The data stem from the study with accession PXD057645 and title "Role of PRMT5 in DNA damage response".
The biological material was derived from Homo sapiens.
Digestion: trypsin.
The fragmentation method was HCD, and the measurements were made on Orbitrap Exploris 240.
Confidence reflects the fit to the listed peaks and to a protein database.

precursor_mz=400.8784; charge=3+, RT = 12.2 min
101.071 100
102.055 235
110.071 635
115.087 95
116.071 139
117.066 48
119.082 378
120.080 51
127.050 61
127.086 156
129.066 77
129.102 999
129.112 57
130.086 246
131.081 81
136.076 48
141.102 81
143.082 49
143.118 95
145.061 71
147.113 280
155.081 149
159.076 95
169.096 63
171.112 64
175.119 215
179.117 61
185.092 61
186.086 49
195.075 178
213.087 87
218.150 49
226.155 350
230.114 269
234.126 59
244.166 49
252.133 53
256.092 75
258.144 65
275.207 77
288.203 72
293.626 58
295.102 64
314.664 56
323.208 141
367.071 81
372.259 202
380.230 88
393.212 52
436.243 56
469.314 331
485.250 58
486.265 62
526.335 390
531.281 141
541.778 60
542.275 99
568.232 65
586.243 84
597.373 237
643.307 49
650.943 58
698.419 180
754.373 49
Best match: TQGSETAGPPKK
Estimated confidence: 99%
Formula: C50H85N15O19 | Calculated mass: 1199.6146 Da | Error: -1.0 ppm | Bonds covered: 8 of 11 | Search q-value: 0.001 | Taxon: Homo sapiens | Neutral mass: 1199.613 Da
Fragment assignments: Q immonium at 101.07 | E immonium at 102.06 | y1-18 at 129.10 | y1-17 at 130.09 | y1 at 147.11 | b2-17 at 213.09 | b2 at 230.11 | internal-GPP at 252.13 | y2 at 275.21 | internal-PPK at 323.21 | y3 at 372.26 | internal-GPPK at 380.23 | y4 at 469.31 | y10^2 at 486.27 | y5 at 526.34 | y11-17^2 at 541.78 | b6-18 at 586.24 | y6 at 597.37 | y7 at 698.42